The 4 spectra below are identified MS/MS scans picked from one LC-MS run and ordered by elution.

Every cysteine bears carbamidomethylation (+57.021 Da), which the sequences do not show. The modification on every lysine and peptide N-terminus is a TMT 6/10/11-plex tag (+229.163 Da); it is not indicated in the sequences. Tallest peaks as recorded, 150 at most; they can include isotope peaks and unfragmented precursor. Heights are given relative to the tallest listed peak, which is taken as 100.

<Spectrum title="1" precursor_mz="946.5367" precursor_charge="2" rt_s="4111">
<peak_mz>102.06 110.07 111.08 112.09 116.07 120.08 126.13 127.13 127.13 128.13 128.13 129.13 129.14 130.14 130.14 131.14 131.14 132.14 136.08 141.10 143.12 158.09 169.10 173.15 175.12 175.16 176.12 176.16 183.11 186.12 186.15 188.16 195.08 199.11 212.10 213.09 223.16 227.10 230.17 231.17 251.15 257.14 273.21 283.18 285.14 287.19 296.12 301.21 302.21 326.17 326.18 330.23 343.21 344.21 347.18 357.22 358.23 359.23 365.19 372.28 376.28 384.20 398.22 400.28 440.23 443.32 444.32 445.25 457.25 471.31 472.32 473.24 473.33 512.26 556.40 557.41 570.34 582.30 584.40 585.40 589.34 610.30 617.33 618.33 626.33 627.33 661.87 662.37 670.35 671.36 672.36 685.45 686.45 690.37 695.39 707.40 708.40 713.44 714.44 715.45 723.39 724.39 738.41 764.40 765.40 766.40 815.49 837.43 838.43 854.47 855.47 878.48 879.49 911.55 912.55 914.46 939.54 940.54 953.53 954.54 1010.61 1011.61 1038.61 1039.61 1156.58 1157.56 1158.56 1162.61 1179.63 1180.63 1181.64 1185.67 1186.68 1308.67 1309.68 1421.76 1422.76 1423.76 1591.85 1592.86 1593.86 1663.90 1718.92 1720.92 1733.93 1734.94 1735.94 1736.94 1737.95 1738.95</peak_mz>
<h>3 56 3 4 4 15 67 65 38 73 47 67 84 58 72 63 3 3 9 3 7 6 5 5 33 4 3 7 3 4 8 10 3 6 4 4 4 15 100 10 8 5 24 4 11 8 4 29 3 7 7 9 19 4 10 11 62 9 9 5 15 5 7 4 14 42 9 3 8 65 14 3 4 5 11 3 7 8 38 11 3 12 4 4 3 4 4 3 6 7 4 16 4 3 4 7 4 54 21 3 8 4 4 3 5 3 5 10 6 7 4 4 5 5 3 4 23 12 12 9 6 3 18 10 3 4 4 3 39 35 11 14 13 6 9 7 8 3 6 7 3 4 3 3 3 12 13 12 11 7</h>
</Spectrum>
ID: AGLLEPEVFHLNPAR
Reliability: 0.99
Not ruled out: none in contention
Fragment annotation:
- y1, 175.12
- y3, 343.21
- y4, 457.25
- y5, 570.34
- y6, 707.40
- y7, 854.47
- y8, 953.53
- y10, 1179.63
- y11, 1308.67
- y12, 1421.76
- y14, 1591.85
- b1, 301.21
- b2, 358.23
- b3, 471.31
- b4, 584.40
- b5, 713.44
- b7, 939.54
- b8, 1038.61
- b9, 1185.67
- b10++, 661.87
- y1-NH3, 158.09
- y3-NH3, 326.18
- y4-NH3, 440.23
- y6-NH3, 690.37
- y10-NH3, 1162.61
- a1, 273.21
- a2, 330.23
- a3, 443.32
- a4, 556.40
- a5, 685.45
- a7, 911.55
- a8, 1010.61
- internal PA-CO, 141.10
- internal PA, 169.10
- internal EP-CO, 199.11
- internal NP, 212.10
- internal HL-CO, 223.16
- internal EP, 227.10
- internal HL, 251.15
- internal FH-CO, 257.14
- internal FH, 285.14
- internal PEV, 326.17
- internal HLN, 365.19
- internal VFH, 384.20
- internal FHL, 398.22
- internal PEVF, 473.24
- internal FHLN, 512.26
- internal PEVFH, 610.30
- internal PEVFHL, 723.39
- immonium E, 102.06
- immonium H, 110.07
- immonium R-NH3, 112.09
- immonium F, 120.08
- cleaved tag, 230.17
- reporter ion, 126.13
- reporter ion, 127.13
- reporter ion, 127.13
- reporter ion, 128.13
- reporter ion, 128.13
- reporter ion, 129.13
- reporter ion, 129.14
- reporter ion, 130.14
- reporter ion, 130.14
- reporter ion, 131.14
- reporter ion, 131.14
- immonium H iso1, 111.08
- reporter ion iso1, 132.14
- y1 iso1, 176.12
- cleaved tag iso1, 231.17
- b1 iso1, 302.21
- y3 iso1, 344.21
- b2 iso1, 359.23
- a3 iso1, 444.32
- b3 iso1, 472.32
- a4 iso1, 557.41
- b4 iso1, 585.40
- b10++ iso1, 662.37
- a5 iso1, 686.45
- y6 iso1, 708.40
- b5 iso1, 714.44
- b5 iso2, 715.45
- internal PEVFHL iso1, 724.39
- y7 iso1, 855.47
- a7 iso1, 912.55
- b7 iso1, 940.54
- y8 iso1, 954.54
- a8 iso1, 1011.61
- b8 iso1, 1039.61
- y10 iso1, 1180.63
- y10 iso2, 1181.64
- b9 iso1, 1186.68
- y11 iso1, 1309.68
- y12 iso1, 1422.76
- y12 iso2, 1423.76
- y14 iso1, 1592.86
- y14 iso2, 1593.86

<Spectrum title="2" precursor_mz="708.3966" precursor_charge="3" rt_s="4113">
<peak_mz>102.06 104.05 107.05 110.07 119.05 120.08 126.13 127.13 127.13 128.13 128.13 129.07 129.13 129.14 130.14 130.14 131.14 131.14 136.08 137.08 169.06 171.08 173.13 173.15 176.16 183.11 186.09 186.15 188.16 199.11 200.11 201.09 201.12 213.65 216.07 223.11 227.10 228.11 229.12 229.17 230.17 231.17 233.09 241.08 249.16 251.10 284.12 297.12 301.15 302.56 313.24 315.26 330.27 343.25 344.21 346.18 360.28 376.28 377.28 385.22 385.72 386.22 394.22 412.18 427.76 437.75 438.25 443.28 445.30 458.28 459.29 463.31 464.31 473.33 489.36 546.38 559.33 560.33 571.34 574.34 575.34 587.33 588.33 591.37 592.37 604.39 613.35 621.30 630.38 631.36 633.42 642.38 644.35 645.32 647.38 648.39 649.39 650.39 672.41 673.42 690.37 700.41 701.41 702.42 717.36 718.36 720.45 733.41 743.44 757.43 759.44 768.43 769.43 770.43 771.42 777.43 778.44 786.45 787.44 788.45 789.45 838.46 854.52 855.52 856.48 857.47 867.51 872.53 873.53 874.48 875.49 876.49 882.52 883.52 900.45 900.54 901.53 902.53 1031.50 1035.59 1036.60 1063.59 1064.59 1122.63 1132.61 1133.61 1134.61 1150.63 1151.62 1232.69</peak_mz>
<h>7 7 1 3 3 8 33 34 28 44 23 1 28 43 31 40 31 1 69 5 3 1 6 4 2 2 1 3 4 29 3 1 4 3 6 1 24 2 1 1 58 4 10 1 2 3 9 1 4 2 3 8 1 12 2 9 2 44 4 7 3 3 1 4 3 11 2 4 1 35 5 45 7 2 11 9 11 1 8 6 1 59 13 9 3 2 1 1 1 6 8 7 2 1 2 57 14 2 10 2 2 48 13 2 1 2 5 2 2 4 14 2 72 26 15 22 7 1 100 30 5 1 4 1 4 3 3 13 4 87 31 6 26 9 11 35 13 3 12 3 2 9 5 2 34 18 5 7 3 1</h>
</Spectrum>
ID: IDELSLYSVPEGQSK
Reliability: 0.99
Not ruled out: none in contention
Fragment annotation:
- y1, 376.28
- y2, 463.31
- y3, 591.37
- y4, 648.39
- y5, 777.43
- y6, 874.48
- y6++, 437.75
- b1, 343.25
- b2, 458.28
- b3, 587.33
- b4, 700.41
- b5, 787.44
- b7, 1063.59
- b8, 1150.63
- y2-H2O, 445.30
- y3-NH3, 574.34
- y4-H2O, 630.38
- y4-NH3, 631.36
- y6-H2O, 856.48
- y6-NH3, 857.47
- b5-H2O, 769.43
- b6-H2O, 882.52
- b8-H2O, 1132.61
- a1, 315.26
- a3, 559.33
- a4, 672.41
- a5, 759.44
- a7, 1035.59
- a8, 1122.63
- internal LS-CO, 173.13
- internal LS-H2O, 183.11
- internal GQ, 186.09
- internal PE-CO, 199.11
- internal LS, 201.12
- internal YS-CO, 223.11
- internal PE, 227.10
- internal YS-H2O, 233.09
- internal YS, 251.10
- internal PEG, 284.12
- internal PEGQ, 412.18
- immonium E, 102.06
- immonium Y, 136.08
- cleaved tag, 230.17
- reporter ion, 126.13
- reporter ion, 127.13
- reporter ion, 127.13
- reporter ion, 128.13
- reporter ion, 128.13
- reporter ion, 129.13
- reporter ion, 129.14
- reporter ion, 130.14
- reporter ion, 130.14
- reporter ion, 131.14
- reporter ion, 131.14
- immonium Y iso1, 137.08
- internal PE-CO iso1, 200.11
- internal PE iso1, 228.11
- cleaved tag iso1, 231.17
- y1 iso1, 377.28
- y6++ iso1, 438.25
- b2 iso1, 459.29
- y2 iso1, 464.31
- a3 iso1, 560.33
- y3-NH3 iso1, 575.34
- b3 iso1, 588.33
- y3 iso1, 592.37
- y4 iso1, 649.39
- y4 iso2, 650.39
- a4 iso1, 673.42
- b4 iso1, 701.41
- b4 iso2, 702.42
- b5-H2O iso1, 770.43
- y5 iso1, 778.44
- b5 iso1, 788.45
- b5 iso2, 789.45
- y6 iso1, 875.49
- y6 iso2, 876.49
- b6-H2O iso1, 883.52
- a7 iso1, 1036.60
- b7 iso1, 1064.59
- b8-H2O iso1, 1133.61
- b8-H2O iso2, 1134.61
Likely co-fragmented peptide: NVQAEEMVEFSSGLK [z=3] - b2 443.28, y2 489.36, y3 546.38, b3 571.34, y4 633.42, b4 642.38, y5 720.45, b5 771.42, y6 867.51, b7 1031.50

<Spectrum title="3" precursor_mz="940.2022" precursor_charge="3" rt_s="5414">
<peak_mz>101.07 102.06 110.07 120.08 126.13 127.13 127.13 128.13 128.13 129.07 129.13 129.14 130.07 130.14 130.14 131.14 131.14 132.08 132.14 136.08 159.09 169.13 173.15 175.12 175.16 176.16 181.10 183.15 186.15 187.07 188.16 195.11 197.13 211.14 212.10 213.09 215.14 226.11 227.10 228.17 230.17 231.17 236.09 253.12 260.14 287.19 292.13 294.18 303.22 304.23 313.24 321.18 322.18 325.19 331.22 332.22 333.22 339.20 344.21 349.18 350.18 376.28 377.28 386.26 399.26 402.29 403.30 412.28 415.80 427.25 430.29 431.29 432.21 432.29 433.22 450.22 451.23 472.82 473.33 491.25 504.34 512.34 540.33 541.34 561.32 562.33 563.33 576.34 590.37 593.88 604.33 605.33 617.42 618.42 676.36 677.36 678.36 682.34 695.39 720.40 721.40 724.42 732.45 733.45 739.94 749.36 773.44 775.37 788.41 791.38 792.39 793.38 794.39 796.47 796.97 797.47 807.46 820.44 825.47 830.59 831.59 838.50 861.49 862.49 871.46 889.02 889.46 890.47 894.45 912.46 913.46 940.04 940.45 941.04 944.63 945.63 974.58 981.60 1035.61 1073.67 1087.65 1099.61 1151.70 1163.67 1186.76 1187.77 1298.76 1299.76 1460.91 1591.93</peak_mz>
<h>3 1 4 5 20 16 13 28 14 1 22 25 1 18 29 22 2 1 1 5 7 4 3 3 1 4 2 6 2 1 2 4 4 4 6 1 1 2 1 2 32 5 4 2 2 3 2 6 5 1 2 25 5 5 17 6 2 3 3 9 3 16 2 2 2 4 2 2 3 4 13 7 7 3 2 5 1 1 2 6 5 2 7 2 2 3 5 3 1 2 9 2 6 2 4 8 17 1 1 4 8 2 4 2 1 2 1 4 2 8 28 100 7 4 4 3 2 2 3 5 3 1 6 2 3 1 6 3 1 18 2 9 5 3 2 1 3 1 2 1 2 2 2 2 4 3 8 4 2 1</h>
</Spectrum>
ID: NM(+15.99)LPSTPLQPPVPNLLEDIQK
Reliability: 0.90
Not ruled out: none in contention
Fragment annotation:
- y1, 376.28
- y2, 504.34
- y3, 617.42
- y4, 732.45
- y5, 861.49
- y6, 974.58
- y7, 1087.65
- y9, 1298.76
- y12, 1591.93
- y12++, 796.47
- b1, 344.21
- b2, 491.25
- b3, 604.33
- b5, 788.41
- b6, 889.46
- b8, 1099.61
- b2-CH4SO, 427.25
- b3-CH4SO, 540.33
- b5-CH4SO, 724.42
- b6-CH4SO, 825.47
- b6-H2O, 871.46
- b8-CH4SO, 1035.61
- b9-CH4SO, 1163.67
- a3, 576.34
- immonium Q, 101.07
- immonium E, 102.06
- cleaved tag, 230.17
- reporter ion, 126.13
- reporter ion, 127.13
- reporter ion, 127.13
- reporter ion, 128.13
- reporter ion, 128.13
- reporter ion, 129.13
- reporter ion, 129.14
- reporter ion, 130.14
- reporter ion, 130.14
- reporter ion, 131.14
- reporter ion, 131.14
- reporter ion iso1, 132.14
- cleaved tag iso1, 231.17
- y1 iso1, 377.28
- b3-CH4SO iso1, 541.34
- b3 iso1, 605.33
- y3 iso1, 618.42
- y4 iso1, 733.45
- y12++ iso1, 796.97
- y12++ iso2, 797.47
- y5 iso1, 862.49
- b6 iso1, 890.47
- y9 iso1, 1299.76

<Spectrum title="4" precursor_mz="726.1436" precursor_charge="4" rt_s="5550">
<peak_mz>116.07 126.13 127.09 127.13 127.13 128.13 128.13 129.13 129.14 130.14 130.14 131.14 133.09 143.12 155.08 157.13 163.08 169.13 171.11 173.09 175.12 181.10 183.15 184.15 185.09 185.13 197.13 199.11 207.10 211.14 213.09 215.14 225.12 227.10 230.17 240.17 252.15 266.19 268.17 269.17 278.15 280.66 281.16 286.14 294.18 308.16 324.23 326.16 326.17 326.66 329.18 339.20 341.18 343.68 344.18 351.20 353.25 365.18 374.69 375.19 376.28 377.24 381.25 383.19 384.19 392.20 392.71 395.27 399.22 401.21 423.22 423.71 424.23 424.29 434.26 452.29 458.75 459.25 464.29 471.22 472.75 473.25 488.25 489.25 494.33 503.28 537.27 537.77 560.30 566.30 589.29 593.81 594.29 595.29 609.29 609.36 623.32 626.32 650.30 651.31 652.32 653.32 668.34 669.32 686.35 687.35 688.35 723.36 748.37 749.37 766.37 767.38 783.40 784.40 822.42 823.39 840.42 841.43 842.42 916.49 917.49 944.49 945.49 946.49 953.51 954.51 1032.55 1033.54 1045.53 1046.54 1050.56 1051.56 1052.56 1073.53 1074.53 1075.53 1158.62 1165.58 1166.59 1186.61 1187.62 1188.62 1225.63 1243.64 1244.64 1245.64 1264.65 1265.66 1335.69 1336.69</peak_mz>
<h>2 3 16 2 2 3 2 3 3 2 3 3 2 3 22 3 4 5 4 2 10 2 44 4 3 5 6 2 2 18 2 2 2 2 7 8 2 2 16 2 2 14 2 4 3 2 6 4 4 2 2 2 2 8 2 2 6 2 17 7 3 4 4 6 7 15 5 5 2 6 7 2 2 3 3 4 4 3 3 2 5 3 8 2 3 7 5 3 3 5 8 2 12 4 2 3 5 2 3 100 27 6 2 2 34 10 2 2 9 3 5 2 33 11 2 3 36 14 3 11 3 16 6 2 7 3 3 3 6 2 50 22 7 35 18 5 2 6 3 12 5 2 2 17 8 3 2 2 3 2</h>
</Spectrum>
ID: FGCGPPVEIGPILAVDPLGPPTSPER
Reliability: 0.99
Not ruled out: none in contention
Fragment annotation:
- y1, 175.12
- y3, 401.21
- y4, 488.25
- y5, 589.29
- y6, 686.35
- y6++, 343.68
- y7, 783.40
- y7++, 392.20
- y8, 840.42
- y9, 953.51
- y10, 1050.56
- y11, 1165.58
- y12, 1264.65
- y13, 1335.69
- b1, 377.24
- b2, 434.26
- b3, 594.29
- b4, 651.31
- b5, 748.37
- b7, 944.49
- b8, 1073.53
- b9, 1186.61
- b10, 1243.64
- y3-NH3, 384.19
- y4-NH3, 471.22
- y6-NH3, 669.32
- y7-NH3, 766.37
- y8-H2O, 822.42
- y8-NH3, 823.39
- y10-H2O, 1032.55
- y10-NH3, 1033.54
- b10-H2O, 1225.63
- a3, 566.30
- a4, 623.32
- a7, 916.49
- a8, 1045.53
- a9, 1158.62
- internal GP-CO, 127.09
- internal IG-CO, 143.12
- internal GP, 155.08
- internal LA-CO, 157.13
- internal PV-CO, 169.13
- internal IG, 171.11
- internal PT-H2O, 181.10
- internal PI-CO, 183.15
- internal SP, 185.09
- internal LA, 185.13
- internal PV, 197.13
- internal PT, 199.11
- internal PI, 211.14
- internal DP, 213.09
- internal PE, 227.10
- internal IGP, 268.17
- internal AVD, 286.14
- internal PPV, 294.18
- internal PVE-H2O, 308.16
- internal PIL, 324.23
- internal PVE, 326.17
- internal GPPV, 351.20
- internal IGPI, 381.25
- internal AVDP, 383.19
- internal PILA, 395.27
- internal VEIG, 399.22
- internal PILAV, 494.33
- internal PPTSPE, 609.29
- internal PILAVD, 609.36
- cleaved tag, 230.17
- reporter ion, 126.13
- reporter ion, 127.13
- reporter ion, 127.13
- reporter ion, 128.13
- reporter ion, 128.13
- reporter ion, 129.13
- reporter ion, 129.14
- reporter ion, 130.14
- reporter ion, 130.14
- reporter ion, 131.14
- internal PI-CO iso1, 184.15
- internal IGP iso1, 269.17
- y6++ iso1, 344.18
- y7++ iso1, 392.71
- y4 iso1, 489.25
- b3 iso1, 595.29
- b4 iso1, 652.32
- b4 iso2, 653.32
- y6 iso1, 687.35
- y6 iso2, 688.35
- b5 iso1, 749.37
- y7-NH3 iso1, 767.38
- y7 iso1, 784.40
- y8 iso1, 841.43
- y8 iso2, 842.42
- a7 iso1, 917.49
- b7 iso1, 945.49
- b7 iso2, 946.49
- y9 iso1, 954.51
- a8 iso1, 1046.54
- y10 iso1, 1051.56
- y10 iso2, 1052.56
- b8 iso1, 1074.53
- b8 iso2, 1075.53
- y11 iso1, 1166.59
- b9 iso1, 1187.62
- b9 iso2, 1188.62
- b10 iso1, 1244.64
- b10 iso2, 1245.64
- y12 iso1, 1265.66
- y13 iso1, 1336.69

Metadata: The sample under study is from Mus musculus. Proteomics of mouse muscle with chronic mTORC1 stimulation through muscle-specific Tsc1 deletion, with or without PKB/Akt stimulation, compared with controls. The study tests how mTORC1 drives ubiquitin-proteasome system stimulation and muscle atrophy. Digestion: trypsin. Mass spectrometer used: Q Exactive HF.